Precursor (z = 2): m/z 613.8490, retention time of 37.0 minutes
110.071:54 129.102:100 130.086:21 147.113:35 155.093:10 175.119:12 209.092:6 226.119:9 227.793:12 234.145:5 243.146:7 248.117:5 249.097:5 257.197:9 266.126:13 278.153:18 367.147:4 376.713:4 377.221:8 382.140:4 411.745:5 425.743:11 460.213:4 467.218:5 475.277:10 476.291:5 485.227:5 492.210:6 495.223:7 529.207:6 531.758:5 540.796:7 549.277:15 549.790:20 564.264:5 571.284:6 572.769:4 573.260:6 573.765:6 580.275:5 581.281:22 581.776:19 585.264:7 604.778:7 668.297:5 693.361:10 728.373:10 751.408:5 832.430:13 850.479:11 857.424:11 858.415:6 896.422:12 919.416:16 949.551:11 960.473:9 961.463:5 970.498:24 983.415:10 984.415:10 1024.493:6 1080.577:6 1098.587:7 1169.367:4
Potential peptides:
- KKIEHDVVMK (secure, 99%)
Mods: none; Backbone bonds with an ion: 8 of 9; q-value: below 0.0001; Source protein: Leydig cell tumor 10 kDa protein homolog (D8Ertd738e, Q8R1F0); Residues: 56-65; Neutral mass: 1225.683 Da
Identified fragments: 147.113 -> y1; 278.153 -> y2; 377.221 -> y3; 476.291 -> y4; 728.373 -> y6; 857.424 -> y7; 970.498 -> y8; 1098.587 -> y9; 257.197 -> b2; 751.408 -> b6; 850.479 -> b7; 425.743 -> b7^2; 949.551 -> b8; 475.277 -> b8^2; 1080.577 -> b9; 540.796 -> b9^2; 129.102 -> y1-18; 130.086 -> y1-17; 110.071 -> H immonium

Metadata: Biological source: Mus musculus. Digest: trypsin. The mass spectrometer used was Orbitrap Exploris 480, with HCD as the fragmentation method.